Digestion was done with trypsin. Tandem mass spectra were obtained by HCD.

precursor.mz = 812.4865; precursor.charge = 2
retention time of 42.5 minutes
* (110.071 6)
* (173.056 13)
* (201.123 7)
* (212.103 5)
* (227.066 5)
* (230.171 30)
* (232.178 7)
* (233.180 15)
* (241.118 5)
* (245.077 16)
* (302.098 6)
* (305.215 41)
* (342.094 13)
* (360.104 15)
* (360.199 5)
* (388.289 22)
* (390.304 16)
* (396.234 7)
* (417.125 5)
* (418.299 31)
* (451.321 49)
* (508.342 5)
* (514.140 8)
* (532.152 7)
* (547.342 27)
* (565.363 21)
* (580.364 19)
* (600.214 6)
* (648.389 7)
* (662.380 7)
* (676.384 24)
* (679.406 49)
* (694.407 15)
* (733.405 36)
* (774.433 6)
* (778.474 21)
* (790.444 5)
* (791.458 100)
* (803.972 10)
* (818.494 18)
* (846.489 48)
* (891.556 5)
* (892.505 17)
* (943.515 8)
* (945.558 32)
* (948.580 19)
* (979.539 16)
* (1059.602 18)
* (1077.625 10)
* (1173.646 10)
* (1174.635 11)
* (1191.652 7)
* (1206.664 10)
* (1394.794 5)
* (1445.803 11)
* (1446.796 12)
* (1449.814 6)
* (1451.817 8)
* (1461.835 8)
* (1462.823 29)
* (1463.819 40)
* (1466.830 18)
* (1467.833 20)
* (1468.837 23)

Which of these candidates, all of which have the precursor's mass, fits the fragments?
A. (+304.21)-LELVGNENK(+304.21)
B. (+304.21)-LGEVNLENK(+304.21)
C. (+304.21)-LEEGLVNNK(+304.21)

It is C, (+304.21)-LEEGLVNNK(+304.21). b and y ions matched in the spectrum: 9 for A, 7 for B and 16 for C.

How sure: 99%
Identified fragments: 305.215 [intact tag], 390.304 [a1], 418.299 [b1], 451.321 [y1], 547.342 [b2], 565.363 [y2], 648.389 [a3], 662.380 [y3-17], 676.384 [b3], 679.406 [y3], 733.405 [b4], 778.474 [y4], 803.972 [precursor-17^2], 818.494 [a5], 846.489 [b5], 891.556 [y5], 945.558 [b6], 948.580 [y6], 1059.602 [b7], 1077.625 [y7], 1173.646 [b8], 1206.664 [y8]